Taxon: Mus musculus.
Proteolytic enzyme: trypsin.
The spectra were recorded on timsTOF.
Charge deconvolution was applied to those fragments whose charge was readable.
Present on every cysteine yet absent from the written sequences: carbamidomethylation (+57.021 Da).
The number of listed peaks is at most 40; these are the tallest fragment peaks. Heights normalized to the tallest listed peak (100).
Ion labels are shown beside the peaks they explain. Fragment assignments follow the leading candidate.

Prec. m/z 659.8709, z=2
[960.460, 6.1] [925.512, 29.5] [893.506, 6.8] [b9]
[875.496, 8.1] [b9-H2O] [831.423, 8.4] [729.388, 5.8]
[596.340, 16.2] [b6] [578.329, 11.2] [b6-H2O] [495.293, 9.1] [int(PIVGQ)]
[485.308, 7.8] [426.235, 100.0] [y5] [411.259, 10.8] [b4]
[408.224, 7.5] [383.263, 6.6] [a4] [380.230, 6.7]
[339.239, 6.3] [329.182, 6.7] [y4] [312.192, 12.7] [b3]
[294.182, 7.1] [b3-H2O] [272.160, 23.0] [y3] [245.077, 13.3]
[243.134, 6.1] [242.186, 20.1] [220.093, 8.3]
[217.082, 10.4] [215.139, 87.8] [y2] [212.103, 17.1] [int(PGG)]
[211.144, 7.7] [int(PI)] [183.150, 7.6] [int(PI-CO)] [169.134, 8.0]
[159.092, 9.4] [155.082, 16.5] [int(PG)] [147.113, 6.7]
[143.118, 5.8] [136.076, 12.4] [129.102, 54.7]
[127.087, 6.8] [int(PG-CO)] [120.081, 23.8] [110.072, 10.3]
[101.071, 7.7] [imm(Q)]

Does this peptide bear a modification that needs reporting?
Nope.

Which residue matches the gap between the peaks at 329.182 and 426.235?
The two peaks differ by 97.053; this matches proline (P), residue mass 97.053.

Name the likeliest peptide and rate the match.
1. TPIVGQPSIPGGPV (99%)

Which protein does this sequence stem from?
Alpha-2-HS-glycoprotein (AHSG, P12763, Bos taurus), residues 334 to 347.

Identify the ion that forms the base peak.
The peak at m/z 426.235 is the ion y5, which here means the last 5 residues (PGGPV), charge 1+.

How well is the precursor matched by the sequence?
The m/z should be 659.8719 in theory, so the error is -1.5 ppm.

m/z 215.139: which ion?
The ion observed at m/z 215.139 is y2. It represents the last 2 residues (PV), charge 1+.